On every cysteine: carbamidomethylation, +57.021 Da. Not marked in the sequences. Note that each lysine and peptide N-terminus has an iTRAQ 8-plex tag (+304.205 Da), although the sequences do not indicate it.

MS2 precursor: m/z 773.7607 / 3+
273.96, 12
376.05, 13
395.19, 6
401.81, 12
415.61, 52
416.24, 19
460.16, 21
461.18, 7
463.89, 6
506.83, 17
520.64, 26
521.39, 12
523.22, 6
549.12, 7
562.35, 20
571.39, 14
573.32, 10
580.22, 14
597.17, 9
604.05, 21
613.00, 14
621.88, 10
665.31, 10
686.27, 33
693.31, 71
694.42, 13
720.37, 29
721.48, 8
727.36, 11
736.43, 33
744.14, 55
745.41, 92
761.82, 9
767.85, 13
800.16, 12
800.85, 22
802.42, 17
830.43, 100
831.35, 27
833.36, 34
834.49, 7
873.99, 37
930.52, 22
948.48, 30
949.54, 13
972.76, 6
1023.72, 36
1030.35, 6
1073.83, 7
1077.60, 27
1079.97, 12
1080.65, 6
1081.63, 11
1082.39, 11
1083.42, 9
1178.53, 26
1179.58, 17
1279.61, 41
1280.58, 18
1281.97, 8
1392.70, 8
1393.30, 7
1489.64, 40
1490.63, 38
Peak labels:
y4 460.16
y5 +L 573.32
y6 +F 720.37
y7 +I 833.36
y8 +D 948.48
y9 +E 1077.60
y10 +T 1178.53
y11 +T 1279.61
y12 +L 1392.70
y13 +P 1489.64
y13++ 745.41
y17++ 972.76
b1 +A 376.05
b2 +F 523.22
b3 +G 580.22
b4 +I 693.31
b5 +H 830.43
b5++ 415.61
b8++ +PLT 571.39
b9++ +T 621.88
b10++ +E 686.27
b11++ +D 744.14
b12++ +I 800.85
b13++ +F 873.99
b16++ +LGE 1023.72
y13-H2O++ 736.43
b9-H2O++ 613.00
a5 802.42
b3-H2O or b8-H2O++ 562.35
b14++ or y8-H2O 930.52
parent-H2O+++ 767.85
y4 isotope 461.18
b4 isotope 694.42
y6 isotope 721.48
b5 isotope 831.35
y7 isotope 834.49
y8 isotope 949.54
y10 isotope 1179.58
y11 isotope 1280.58
y13 isotope 1490.63
Proposed sequence: AFGIHPLTTEDIFLGEVR (prob. 0.99)
Molecular formula: C100[13C]7H167N26[15N]O30 | Monoisotopic mass: 2318.2577 Da | Precursor mass error: +1.1 ppm | Matched intensity: 80% | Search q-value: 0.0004 | Measured neutral mass: 2318.260 Da | Order not shown by the fragments: G15-E16, V17-R18

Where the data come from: The sample material stems from Saccharomyces cerevisiae. The study presents a quality control platform for isobaric-tag (TMTpro) quantification built on a Triple Knock-Out yeast digest standard, in which knockout channels reveal ratio compression from ion interference. Labelled standard digests are acquired with different acquisition methods to compare interference and instrument performance. Digestion: trypsin. Fragmentation method: CID. MS2 resolution: low (0.5 m/z tolerance).